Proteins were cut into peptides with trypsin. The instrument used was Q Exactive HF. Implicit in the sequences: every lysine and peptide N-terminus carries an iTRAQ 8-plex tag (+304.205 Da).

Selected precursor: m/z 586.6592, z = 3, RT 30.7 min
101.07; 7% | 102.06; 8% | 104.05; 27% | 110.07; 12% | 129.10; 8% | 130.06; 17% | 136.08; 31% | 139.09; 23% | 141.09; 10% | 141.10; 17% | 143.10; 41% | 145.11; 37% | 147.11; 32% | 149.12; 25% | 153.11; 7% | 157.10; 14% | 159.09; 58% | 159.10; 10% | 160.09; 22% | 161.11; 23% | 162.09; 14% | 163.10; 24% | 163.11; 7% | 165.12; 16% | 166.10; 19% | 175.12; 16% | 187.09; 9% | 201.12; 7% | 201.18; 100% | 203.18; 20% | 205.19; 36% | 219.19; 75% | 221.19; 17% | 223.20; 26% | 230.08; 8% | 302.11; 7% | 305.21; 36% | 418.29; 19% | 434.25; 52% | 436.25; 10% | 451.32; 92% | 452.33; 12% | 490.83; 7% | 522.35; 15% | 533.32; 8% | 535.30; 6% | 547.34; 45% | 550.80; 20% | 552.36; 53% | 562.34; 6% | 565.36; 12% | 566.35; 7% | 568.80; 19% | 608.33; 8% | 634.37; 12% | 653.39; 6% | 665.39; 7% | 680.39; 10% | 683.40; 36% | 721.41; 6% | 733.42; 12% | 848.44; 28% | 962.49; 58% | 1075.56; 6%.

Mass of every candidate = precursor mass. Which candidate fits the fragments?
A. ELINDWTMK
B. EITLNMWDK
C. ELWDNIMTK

Which one? C, ELWDNIMTK. The b and y ion matches total 5 for A, 4 for B and 9 for C.

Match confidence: secure, 99%
Fragment matches:
| m/z | ion |
|---|---|
| 102.06 | imm E |
| 104.05 | imm M |
| 159.09 | imm W |
| 305.21 | cleaved tag |
| 434.25 | b1 |
| 451.32 | y1 |
| 547.34 | b2 |
| 552.36 | y2 |
| 665.39 | y3-H2O |
| 683.40 | y3 |
| 733.42 | b3 |
| 848.44 | b4 |
| 962.49 | b5 |
| 1075.56 | b6 |